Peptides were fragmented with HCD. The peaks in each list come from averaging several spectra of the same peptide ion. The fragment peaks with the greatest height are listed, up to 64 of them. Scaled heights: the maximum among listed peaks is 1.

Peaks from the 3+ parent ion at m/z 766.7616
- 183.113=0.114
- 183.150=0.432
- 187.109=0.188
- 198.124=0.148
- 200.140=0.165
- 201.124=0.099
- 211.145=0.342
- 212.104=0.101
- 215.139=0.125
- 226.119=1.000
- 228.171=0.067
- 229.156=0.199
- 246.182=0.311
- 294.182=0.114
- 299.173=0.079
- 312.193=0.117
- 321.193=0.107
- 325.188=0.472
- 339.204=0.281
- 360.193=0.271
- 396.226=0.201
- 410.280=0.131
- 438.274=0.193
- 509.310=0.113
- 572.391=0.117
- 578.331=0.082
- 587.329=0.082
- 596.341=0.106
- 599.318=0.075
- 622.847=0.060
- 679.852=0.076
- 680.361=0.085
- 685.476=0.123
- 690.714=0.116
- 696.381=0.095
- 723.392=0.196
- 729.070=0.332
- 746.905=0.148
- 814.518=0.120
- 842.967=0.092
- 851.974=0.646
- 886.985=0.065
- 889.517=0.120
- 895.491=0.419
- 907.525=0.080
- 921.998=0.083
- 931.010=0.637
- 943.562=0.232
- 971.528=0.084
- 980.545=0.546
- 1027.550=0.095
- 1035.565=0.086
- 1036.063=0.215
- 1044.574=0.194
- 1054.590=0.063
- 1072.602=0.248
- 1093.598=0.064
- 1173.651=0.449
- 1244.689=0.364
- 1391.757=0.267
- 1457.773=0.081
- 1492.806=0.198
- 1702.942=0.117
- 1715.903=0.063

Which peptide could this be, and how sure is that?
1. LPQVASPLTFATEEEIRAVVK	0.99

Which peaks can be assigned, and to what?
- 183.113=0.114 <unknown>
- 183.150=0.432 <a2>
- 187.109=0.188 <unknown>
- 198.124=0.148 <int PQ-CO>
- 200.140=0.165 <unknown>
- 201.124=0.099 <unknown>
- 211.145=0.342 <b2>
- 212.104=0.101 <unknown>
- 215.139=0.125 <int LT>
- 226.119=1.000 <int PQ>
- 228.171=0.067 <y2-H2O>
- 229.156=0.199 <y2-NH3>
- 246.182=0.311 <y2>
- 294.182=0.114 <int PLT-H2O>
- 299.173=0.079 <int QVA>
- 312.193=0.117 <int PLT>
- 321.193=0.107 <b3-H2O>
- 325.188=0.472 <int PQV>
- 339.204=0.281 <b3>
- 360.193=0.271 <unknown>
- 396.226=0.201 <int PQVA>
- 410.280=0.131 <a4>
- 438.274=0.193 <b4>
- 509.310=0.113 <b5>
- 572.391=0.117 <y5>
- 578.331=0.082 <b6-H2O>
- 587.329=0.082 <y10^2+>
- 596.341=0.106 <b6>
- 599.318=0.075 <unknown>
- 622.847=0.060 <y11^2+>
- 679.852=0.076 <unknown>
- 680.361=0.085 <unknown>
- 685.476=0.123 <y6>
- 690.714=0.116 <unknown>
- 696.381=0.095 <y12^2+>
- 723.392=0.196 <unknown>
- 729.070=0.332 <y20^3+>
- 746.905=0.148 <y13^2+>
- 814.518=0.120 <y7>
- 842.967=0.092 <y15-H2O^2+>
- 851.974=0.646 <y15^2+>
- 886.985=0.065 <y16-NH3^2+>
- 889.517=0.120 <b9-H2O>
- 895.491=0.419 <y16^2+>
- 907.525=0.080 <b9>
- 921.998=0.083 <y17-H2O^2+>
- 931.010=0.637 <y17^2+>
- 943.562=0.232 <y8>
- 971.528=0.084 <unknown>
- 980.545=0.546 <y18^2+>
- 1027.550=0.095 <unknown>
- 1035.565=0.086 <y19-H2O^2+>
- 1036.063=0.215 <y19-NH3^2+>
- 1044.574=0.194 <y19^2+>
- 1054.590=0.063 <b10>
- 1072.602=0.248 <y9>
- 1093.598=0.064 <unknown>
- 1173.651=0.449 <y10>
- 1244.689=0.364 <y11>
- 1391.757=0.267 <y12>
- 1457.773=0.081 <unknown>
- 1492.806=0.198 <y13>
- 1702.942=0.117 <y15>
- 1715.903=0.063 <unknown>